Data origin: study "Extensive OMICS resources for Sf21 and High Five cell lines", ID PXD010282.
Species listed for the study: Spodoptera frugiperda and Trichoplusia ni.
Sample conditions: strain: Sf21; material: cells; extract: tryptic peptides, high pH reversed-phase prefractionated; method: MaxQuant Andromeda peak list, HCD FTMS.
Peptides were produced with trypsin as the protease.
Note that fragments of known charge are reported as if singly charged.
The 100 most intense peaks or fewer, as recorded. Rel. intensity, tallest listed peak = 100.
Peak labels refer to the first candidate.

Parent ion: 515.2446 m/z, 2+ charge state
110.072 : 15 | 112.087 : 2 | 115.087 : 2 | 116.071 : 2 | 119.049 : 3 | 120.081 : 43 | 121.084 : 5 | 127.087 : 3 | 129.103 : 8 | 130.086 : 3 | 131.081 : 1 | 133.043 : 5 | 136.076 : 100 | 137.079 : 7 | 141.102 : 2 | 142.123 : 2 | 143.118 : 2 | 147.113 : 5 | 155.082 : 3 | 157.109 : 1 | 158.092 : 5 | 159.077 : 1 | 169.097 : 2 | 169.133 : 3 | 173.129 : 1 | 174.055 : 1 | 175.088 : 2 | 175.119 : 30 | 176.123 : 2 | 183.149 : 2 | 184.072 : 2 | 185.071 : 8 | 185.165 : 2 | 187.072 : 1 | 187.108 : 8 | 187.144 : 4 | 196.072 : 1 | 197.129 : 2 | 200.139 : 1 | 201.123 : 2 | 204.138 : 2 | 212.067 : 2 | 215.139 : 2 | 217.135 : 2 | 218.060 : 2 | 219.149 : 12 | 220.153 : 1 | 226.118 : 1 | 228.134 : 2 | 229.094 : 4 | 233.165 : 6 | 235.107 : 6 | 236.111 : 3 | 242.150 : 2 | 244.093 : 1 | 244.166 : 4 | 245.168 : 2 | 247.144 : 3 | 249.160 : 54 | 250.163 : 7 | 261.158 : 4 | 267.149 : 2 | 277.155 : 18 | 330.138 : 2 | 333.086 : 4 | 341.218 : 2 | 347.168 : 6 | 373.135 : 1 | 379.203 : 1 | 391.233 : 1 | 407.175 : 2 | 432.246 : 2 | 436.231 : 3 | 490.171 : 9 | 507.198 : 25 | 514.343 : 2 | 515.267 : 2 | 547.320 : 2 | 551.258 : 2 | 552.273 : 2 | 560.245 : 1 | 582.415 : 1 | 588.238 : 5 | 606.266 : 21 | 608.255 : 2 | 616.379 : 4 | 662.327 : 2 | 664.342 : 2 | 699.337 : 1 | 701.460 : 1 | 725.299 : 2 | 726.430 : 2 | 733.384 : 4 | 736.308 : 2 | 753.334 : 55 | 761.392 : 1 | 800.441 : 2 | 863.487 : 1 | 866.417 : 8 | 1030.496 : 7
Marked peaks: {"112.087": "imm R-NH3", "120.081": "imm F", "121.084": "imm F isotope", "133.043": "imm C(cam)", "136.076": "imm Y", "137.079": "imm Y isotope", "157.109": "y1-H2O", "158.092": "y1-NH3", "175.119": "y1", "176.123": "y1 isotope", "218.060": "internal C(cam)G", "219.149": "internal FV-CO", "220.153": "internal FV-CO isotope", "233.165": "internal LF-CO", "247.144": "internal FV", "249.160": "a2", "250.163": "a2 isotope", "261.158": "internal LF", "277.155": "b2", "330.138": "y3-NH3", "333.086": "internal C(cam)GD", "347.168": "y3", "407.175": "internal FVC(cam)", "490.171": "y4-NH3", "507.198": "y4", "606.266": "y5", "736.308": "y6-NH3", "753.334": "y6", "866.417": "y7"}
Hits:
#1 YLFVC(cam)GDR (0.99)
Mods: carbamidomethylation on C5
Elemental formula: C46H68N12O13S
Calculated mass: 1028.4750 Da
Intensity explained: 71%
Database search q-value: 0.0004
Stretches of unproven order: G6-D7